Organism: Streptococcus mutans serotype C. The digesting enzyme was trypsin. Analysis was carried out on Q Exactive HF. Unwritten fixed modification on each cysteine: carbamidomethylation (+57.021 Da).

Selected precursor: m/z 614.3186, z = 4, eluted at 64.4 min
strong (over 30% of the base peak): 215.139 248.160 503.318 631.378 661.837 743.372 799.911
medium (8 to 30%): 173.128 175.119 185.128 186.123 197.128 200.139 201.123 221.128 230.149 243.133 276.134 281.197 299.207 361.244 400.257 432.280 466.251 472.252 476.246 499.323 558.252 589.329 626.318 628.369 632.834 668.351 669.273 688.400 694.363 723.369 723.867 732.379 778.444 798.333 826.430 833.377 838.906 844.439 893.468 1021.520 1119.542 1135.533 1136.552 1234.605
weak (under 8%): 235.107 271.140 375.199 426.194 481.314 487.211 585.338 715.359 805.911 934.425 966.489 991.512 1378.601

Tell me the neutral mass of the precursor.
2453.245 Da, the result of (m/z minus 1.00728) times 4.

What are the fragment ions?
173.128 int TV-CO | 185.128 int AL | 186.123 b2 | 197.128 int IT-H2O | 200.139 int AK | 201.123 int TV | 215.139 int IT | 230.149 y2-H2O | 248.160 y2 | 271.140 int QAA | 276.134 int FQ | 281.197 b3-H2O | 299.207 b3 | 361.244 y3 | 400.257 b4 | 432.280 y4 | 481.314 b5-H2O | 487.211 int KDQD | 499.323 b5 | 503.318 y5 | 628.369 b6 | 631.378 y6 | 632.834 y11^2 | 668.351 y12^2 | 723.369 y13-H2O^2 | 723.867 y13-NH3^2 | 732.379 y13^2 | 778.444 y7 | 805.911 y14^2 | 826.430 b8-H2O | 838.906 b15^2 | 844.439 b8 | 893.468 y8 | 991.512 b9 | 1021.520 y9 | 1119.542 y10-NH3 | 1136.552 y10

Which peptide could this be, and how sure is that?
GKITVEDTFQAKDQDFQAALTK (prob. 99%)

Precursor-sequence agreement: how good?
The error is +0.6 ppm, given a calculated m/z of 614.3182.

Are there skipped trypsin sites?
Yes, 2; the enzyme did not cut after K2 and K12.

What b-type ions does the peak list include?
b2, b3, b4, b5, b6, b8, b9 and b15.

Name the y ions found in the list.
y2, y3, y4, y5, y6, y7, y8, y9, y10, y11, y12, y13 and y14.